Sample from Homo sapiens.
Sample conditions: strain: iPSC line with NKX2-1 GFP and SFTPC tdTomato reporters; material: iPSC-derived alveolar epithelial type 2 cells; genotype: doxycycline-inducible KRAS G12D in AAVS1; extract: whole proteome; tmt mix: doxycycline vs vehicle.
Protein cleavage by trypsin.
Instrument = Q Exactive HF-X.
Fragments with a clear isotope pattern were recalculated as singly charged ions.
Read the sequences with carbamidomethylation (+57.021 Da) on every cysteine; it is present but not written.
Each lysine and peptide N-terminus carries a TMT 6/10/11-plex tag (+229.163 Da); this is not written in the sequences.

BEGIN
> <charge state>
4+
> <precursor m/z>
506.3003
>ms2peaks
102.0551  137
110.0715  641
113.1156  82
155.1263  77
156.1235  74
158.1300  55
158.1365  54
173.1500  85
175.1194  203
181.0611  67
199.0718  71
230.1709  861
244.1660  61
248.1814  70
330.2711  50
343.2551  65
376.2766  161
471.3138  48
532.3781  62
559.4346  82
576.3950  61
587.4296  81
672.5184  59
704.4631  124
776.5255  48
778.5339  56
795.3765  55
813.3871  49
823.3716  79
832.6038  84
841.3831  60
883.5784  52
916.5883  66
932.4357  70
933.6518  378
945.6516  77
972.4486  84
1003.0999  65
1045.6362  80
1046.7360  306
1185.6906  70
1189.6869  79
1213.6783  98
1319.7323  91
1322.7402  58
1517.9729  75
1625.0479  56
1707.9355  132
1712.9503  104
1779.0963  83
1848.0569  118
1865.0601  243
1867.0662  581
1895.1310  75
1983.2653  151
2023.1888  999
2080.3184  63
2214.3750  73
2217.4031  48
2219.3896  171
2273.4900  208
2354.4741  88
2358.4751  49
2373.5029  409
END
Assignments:
175.1194  y1
532.3781  y2
704.4631  y4
587.4296  b1
916.5883  b4
1045.6362  b5
1189.6869  b7
1848.0569  b11
559.4346  a1
672.5184  a2
102.0551  Imm-E
230.1709  cleaved tag
Ranked matches:
1) KISEESGETAKR (confidence 90%)
Error: -0.2 ppm; Bond coverage: 7 of 11; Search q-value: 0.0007; Protein match: Calcineurin-binding protein cabin-1 (CABIN1, Q9Y6J0); Species: Homo sapiens; Precursor neutral mass: 2021.172 Da; Order taken from the database: I2-E4, S6-G7, T9-A10